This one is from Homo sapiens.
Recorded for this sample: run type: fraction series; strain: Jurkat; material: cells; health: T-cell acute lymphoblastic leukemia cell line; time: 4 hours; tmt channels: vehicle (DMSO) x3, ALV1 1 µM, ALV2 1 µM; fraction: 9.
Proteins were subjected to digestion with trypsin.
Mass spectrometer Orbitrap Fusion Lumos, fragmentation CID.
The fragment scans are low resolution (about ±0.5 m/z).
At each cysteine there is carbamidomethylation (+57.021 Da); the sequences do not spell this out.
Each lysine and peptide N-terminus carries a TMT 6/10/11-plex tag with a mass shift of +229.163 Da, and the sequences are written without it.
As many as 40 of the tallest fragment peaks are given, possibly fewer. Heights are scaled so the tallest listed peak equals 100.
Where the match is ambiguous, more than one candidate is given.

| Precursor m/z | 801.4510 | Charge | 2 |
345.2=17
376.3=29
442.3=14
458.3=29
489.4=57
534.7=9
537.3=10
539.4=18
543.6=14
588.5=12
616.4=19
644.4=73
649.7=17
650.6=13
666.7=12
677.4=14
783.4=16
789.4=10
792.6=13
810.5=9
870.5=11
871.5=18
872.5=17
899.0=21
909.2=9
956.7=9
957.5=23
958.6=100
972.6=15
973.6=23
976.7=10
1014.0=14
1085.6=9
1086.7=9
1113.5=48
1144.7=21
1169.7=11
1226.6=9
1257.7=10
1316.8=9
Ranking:
1) DLWPEQDIK: 99%
Formula: C68[13C]8H118N14[15N]2O21
Precursor error: +0.5 ppm
Backbone bonds with an ion: 6 of 8
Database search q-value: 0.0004
Residues the ladder does not order: P4-E5, Q6-D7
Fragment assignments: 345.2 (b1), 376.3 (y1), 458.3 (b2), 489.4 (y2), 616.4 (a3), 644.4 (b3), 792.6 (precursor-18^2+), 870.5 (b5), 958.6 (y6), 1085.6 (a7), 1113.5 (b7), 1144.7 (y7), 1226.6 (b8), 1257.7 (y8)